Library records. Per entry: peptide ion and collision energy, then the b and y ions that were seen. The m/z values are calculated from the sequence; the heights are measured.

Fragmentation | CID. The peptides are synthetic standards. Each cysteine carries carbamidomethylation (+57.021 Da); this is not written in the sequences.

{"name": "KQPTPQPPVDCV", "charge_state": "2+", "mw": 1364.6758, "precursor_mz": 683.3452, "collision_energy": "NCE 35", "mz": [1109.530,1088.573,1012.477,973.547,911.429,874.478,814.376,777.425,686.318,624.806,589.265,552.314,544.790,492.212,487.277,455.261,437.743,393.144,389.216,354.214,340.690,278.117,257.161], "rel_int": [726,438,68,685,1000,41,41,164,82,849,575,137,82,27,27,397,164,247,14,41,27,205,110], "ann": ["y10","b10","y9","b9","y8","b8","y7","b7","y6","b11^2","y5","b5","b10^2","y4","b9^2","b4","b8^2","y3","b7^2","b3","b6^2","y2","b2"]}

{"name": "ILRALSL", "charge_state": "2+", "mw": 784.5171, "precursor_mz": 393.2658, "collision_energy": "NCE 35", "mz": [672.440,654.430,567.398,559.356,454.314,403.255,383.277,336.724,332.218,327.719,284.202,280.182,227.660,227.175,219.134,132.102], "rel_int": [210,830,1000,680,60,30,340,30,30,250,20,20,20,190,680,280], "ann": ["y6","b6","b5","y5","b4","y4","b3","y6^2","y3","b6^2","b5^2","y5^2","b4^2","b2","y2","y1"]}

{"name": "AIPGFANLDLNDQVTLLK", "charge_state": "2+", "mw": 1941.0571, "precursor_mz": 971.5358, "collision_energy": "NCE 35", "mz": [1468.743,1456.801,1385.763,1271.721,1158.636,1043.609,1012.546,930.525,899.462,879.475,816.483,784.435,701.456,557.308,474.329,373.281], "rel_int": [36,55,73,55,182,73,36,73,36,1000,36,55,36,18,55,36], "ann": ["b14","y13","y12","y11","y10","y9","b10","y8","b9","y16^2","y7","b8","y6","b6","y4","y3"]}

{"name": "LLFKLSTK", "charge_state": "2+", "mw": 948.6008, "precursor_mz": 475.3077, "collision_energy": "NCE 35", "mz": [836.524,803.503,723.440,702.455,615.423,576.372,502.339,448.277,418.766,374.244,362.224,335.193,248.160,227.175,147.113], "rel_int": [70,50,1000,20,30,130,20,220,270,30,310,50,10,170,20], "ann": ["y7","b7","y6","b6","b5","y5","b4","y4","y7^2","b3","y6^2","y3","y2","b2","y1"]}

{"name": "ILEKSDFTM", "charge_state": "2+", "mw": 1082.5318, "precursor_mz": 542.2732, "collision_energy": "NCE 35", "mz": [970.455,934.488,857.371,833.440,728.328,686.372,600.233,571.345,513.201,485.731,484.313,467.748,429.189,417.224,398.174,356.218,343.690,251.106,242.660,227.175], "rel_int": [268,500,1000,256,98,49,49,37,49,207,73,305,183,37,49,49,12,171,12,366], "ann": ["y8","b8","y7","b7","y6","b6","y5","b5","y4","y8^2","b4","b8^2","y7^2","b7^2","y3","b3","b6^2","y2","b4^2","b2"]}